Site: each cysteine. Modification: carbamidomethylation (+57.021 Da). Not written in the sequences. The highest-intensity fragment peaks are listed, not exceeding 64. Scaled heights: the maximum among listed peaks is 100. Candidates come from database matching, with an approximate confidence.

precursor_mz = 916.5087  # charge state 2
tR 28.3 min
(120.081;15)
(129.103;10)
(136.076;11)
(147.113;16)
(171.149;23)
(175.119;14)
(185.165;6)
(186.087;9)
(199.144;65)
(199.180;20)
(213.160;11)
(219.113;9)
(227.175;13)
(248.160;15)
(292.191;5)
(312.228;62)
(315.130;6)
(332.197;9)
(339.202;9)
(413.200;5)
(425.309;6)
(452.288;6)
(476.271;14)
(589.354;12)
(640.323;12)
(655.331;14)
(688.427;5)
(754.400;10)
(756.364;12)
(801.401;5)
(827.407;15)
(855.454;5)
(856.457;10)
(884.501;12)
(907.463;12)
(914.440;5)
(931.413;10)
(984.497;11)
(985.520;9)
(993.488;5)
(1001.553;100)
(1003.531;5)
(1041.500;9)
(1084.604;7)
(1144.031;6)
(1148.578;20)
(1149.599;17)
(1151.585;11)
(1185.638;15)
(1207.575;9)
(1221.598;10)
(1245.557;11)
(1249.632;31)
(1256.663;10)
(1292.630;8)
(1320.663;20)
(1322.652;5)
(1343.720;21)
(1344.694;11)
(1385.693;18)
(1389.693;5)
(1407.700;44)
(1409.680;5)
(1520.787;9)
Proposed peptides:
1. VVLLSATM[Oxidation]PTDVLEVTK | 99%
Modifications: oxidation on M8; Formula: C81H142N18O27S; Monoisotopic mass: 1831.0013 Da; Error: +0.9 ppm; Backbone bonds with an ion: 12 of 16; From protein: Eukaryotic initiation factor 4A-II (EIF4A2, Q14240); Position in protein: 210-226; Species: Homo sapiens; Precursor neutral mass: 1831.003 Da; Residues whose order the peaks leave open: P9-D11, E14-V15
Ions assigned:
147.113: y1
248.160: y2
476.271: y4
589.354: y5
688.427: y6
1001.553: y9
1148.578: y10
1249.632: y11
1320.663: y12
1407.700: y13
1520.787: y14
199.144: b2
312.228: b3
425.309: b4
129.103: y1-H2O
1185.638: y11-CH4SO
1256.663: y12-CH4SO
1389.693: y13-H2O
171.149: a2
185.165: int. VL-CO
199.180: int. LL-CO
213.160: int. VL
227.175: int. LL
413.200: int. PTDV
655.331: int. PTDVLE

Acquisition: The sample comes from Homo sapiens. The sample: run type: fraction series; strain: HEK293; material: cells; fraction: 08. The fragments were produced by HCD.